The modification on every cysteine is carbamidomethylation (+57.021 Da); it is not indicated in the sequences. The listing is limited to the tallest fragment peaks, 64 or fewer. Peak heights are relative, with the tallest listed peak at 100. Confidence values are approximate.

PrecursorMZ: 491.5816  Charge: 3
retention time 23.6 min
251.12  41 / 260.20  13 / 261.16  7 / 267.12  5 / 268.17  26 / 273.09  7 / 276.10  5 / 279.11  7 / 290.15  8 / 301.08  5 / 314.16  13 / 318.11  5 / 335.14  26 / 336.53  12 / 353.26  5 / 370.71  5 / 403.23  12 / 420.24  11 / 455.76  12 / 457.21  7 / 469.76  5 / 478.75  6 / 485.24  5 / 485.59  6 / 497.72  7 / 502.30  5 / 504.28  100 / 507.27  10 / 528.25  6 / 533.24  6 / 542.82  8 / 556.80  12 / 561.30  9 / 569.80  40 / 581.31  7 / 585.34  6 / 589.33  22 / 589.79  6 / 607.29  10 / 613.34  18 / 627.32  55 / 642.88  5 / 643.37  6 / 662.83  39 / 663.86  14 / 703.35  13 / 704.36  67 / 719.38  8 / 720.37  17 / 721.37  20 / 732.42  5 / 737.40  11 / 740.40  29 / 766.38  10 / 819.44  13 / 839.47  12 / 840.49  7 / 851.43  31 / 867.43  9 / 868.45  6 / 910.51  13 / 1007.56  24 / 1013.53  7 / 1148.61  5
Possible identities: {"NGYMPAVIHSIDR": "confident"}
Mods: none
Mass error: -0.8 ppm
Matched intensity: 42%
Bond coverage: 8 of 12
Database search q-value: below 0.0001
Protein's organism: Myxococcus xanthus
Fragment ions: y2 at 290.15; y3 at 403.23; y5 at 627.32; y5++ at 314.16; y6 at 740.40; y6++ at 370.71; y7 at 839.47; y7++ at 420.24; y8 at 910.51; y8++ at 455.76; y9 at 1007.56; y9++ at 504.28; y10++ at 569.80; b3 at 335.14; b3-NH3 at 318.11; precursor-H2O+++ at 485.59; PAV internal at 268.17
Likely co-fragmented peptide: MFDSVLDR (2+), giving b2 at 279.11; y4 at 502.30; y5 at 589.33; y6 at 704.36; y7 at 851.43

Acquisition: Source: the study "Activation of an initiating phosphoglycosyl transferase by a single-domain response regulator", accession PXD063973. Taxon: Myxococcus xanthus DK 1622. The sample: strain: DK1622 background; material: cells. Digestion protease: trypsin. The mass spectrometer used was Orbitrap Exploris 480, with HCD as the fragmentation method.